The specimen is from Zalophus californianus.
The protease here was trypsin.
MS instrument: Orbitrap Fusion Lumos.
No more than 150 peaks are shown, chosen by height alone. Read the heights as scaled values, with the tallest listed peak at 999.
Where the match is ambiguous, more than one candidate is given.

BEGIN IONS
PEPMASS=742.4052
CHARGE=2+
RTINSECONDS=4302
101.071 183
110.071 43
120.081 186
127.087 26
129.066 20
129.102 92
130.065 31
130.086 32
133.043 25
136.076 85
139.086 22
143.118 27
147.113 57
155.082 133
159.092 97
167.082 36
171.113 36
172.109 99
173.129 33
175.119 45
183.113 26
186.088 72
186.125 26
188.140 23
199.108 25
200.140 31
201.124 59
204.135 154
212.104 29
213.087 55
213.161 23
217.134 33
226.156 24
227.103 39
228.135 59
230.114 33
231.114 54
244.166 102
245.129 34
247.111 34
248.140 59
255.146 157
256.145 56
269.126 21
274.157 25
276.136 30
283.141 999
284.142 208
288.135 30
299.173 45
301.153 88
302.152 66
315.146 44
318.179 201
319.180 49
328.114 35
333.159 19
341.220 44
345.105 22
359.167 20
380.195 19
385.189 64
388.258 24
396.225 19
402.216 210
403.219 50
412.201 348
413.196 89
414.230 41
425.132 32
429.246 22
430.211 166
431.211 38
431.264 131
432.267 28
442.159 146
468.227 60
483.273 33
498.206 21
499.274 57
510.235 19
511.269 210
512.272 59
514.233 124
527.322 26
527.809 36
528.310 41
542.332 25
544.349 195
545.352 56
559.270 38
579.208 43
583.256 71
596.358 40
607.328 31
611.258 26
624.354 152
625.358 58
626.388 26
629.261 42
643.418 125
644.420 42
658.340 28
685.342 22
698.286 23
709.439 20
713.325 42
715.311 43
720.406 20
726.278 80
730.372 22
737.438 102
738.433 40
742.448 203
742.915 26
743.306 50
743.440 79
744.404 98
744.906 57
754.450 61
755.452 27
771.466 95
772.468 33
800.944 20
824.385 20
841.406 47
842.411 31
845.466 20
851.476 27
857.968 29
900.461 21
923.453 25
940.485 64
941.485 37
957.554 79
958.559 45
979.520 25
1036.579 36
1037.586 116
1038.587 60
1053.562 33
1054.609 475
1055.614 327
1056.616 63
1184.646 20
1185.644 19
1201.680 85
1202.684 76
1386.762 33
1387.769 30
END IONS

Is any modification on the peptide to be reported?
Negative.

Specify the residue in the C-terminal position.
That is lysine (K).

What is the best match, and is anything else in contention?
1. PGQFPWQVLLNGK, high

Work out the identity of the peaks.
283.141 b3 | 1054.609 y9 | 412.201 b4-H2O | 1055.614 y9 isotope | 402.216 a4 | 511.269 internal-PWQV | 284.142 internal-PW | 318.179 y3 | 544.349 y5 | 120.081 immonium F | 101.071 immonium Q | 430.211 b4 | 255.146 a3 | 204.135 y2 | 624.354 internal-PWQVL | 155.082 b2 | 431.264 y4 | 643.418 y6 | 1037.586 y9-NH3 | 737.438 internal-PWQVLL | 159.092 immonium W | 129.102 y1-H2O | 301.153 y3-NH3 | 1201.680 y10 | 957.554 y8 | 1202.684 y10 isotope | 186.088 internal-GQ | 1056.616 y9 2nd isotope | 754.450 y7-NH3 | 1038.587 y9-NH3 isotope | 228.135 internal-QV | 248.140 internal-QF-CO | 512.272 internal-PWQV isotope | 625.358 internal-PWQVL isotope | 147.113 y1 | 545.352 y5 isotope | 256.145 internal-PW-CO | 403.219 a4 isotope | 319.180 y3 isotope | 841.406 b7 | 958.559 y8 isotope | 341.220 internal-QVL | 315.146 internal-WQ | 644.420 y6 isotope | 528.310 y9++ isotope | 431.211 internal-FPW | 559.270 internal-QFPW | 527.809 y9++ | 245.129 internal-FP | 1053.562 b9 | 217.134 internal-FP-CO | 1386.762 y12 | 130.086 y1-NH3 | 200.140 internal-QV-CO | 842.411 b7 isotope | 276.136 internal-QF | 1387.769 y12 isotope | 432.267 y4 isotope | 755.452 y7-NH3 isotope | 127.087 a2 | 527.322 y5-NH3 | 626.388 y6-NH3 | 186.125 y2-H2O | 923.453 b8-NH3 | 213.161 internal-VL | 824.385 b7-NH3 | 1184.646 y10-NH3 | 1185.644 y10-NH3 isotope | 333.159 internal-GQF | 510.235 b5-NH3

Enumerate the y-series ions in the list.
y1, y2, y3, y4, y5, y6, y8, y9, y10 and y12.

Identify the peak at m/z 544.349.
m/z 544.349, ion y5, the last 5 residues (LLNGK), charge 1+.